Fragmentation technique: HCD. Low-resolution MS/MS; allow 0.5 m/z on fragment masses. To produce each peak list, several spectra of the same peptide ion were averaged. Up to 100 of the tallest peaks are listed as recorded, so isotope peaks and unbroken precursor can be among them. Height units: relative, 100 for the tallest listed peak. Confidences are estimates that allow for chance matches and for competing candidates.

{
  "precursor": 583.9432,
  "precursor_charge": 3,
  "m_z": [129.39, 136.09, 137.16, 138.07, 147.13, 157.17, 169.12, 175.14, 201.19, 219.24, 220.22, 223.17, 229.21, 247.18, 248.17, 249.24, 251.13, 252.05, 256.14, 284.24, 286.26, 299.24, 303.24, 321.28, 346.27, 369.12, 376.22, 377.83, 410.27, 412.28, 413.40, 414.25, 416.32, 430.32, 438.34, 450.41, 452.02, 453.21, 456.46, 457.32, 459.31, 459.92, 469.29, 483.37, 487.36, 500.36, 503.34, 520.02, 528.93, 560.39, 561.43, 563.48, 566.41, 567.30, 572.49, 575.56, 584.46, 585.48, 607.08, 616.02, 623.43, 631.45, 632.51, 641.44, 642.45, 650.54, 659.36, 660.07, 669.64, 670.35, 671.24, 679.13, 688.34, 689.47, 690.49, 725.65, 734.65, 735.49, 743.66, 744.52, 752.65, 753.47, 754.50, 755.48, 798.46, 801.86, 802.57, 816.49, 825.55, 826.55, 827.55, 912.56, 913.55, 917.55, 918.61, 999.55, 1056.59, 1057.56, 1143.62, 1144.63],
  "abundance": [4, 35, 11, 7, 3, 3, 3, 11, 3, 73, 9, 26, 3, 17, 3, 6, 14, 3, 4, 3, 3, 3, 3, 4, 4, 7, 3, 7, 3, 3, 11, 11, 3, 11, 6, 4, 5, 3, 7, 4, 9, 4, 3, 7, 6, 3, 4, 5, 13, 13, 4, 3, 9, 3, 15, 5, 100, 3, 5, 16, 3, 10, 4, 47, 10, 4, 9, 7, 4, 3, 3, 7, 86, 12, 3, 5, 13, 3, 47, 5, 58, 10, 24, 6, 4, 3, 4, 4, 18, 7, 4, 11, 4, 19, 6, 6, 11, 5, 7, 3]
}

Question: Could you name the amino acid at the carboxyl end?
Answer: Arginine (R)

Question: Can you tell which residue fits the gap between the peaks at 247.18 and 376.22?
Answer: The difference is 129.04, which corresponds to glutamate (E), residue mass 129.04.

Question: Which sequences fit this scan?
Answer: FVEGSSSGSSHGAGSLQR
Confidence in the match: 0.99

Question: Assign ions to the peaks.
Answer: 157.17 (y1-18), 175.14 (y1), 219.24 (a2), 229.21 (b2-18), 247.18 (b2), 303.24 (y2), 376.22 (b3), 413.40 (y8^2), 416.32 (y3), 459.31 (y15^3), 500.36 (y10^2), 503.34 (y4), 528.93 (y11^2), 560.39 (y5), 561.43 (y5 M+1), 572.49 (y12^2), 616.02 (y13^2), 631.45 (y6), 632.51 (y6 M+1), 659.36 (y14^2), 688.34 (y7), 689.47 (y7 M+1), 752.65 (y16^2), 825.55 (y8), 826.55 (y8 M+1), 912.56 (y9), 913.55 (y9 M+1), 999.55 (y10), 1056.59 (y11), 1057.56 (y11 M+1), 1143.62 (y12), 1144.63 (y12 M+1)

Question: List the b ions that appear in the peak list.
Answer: b2 and b3.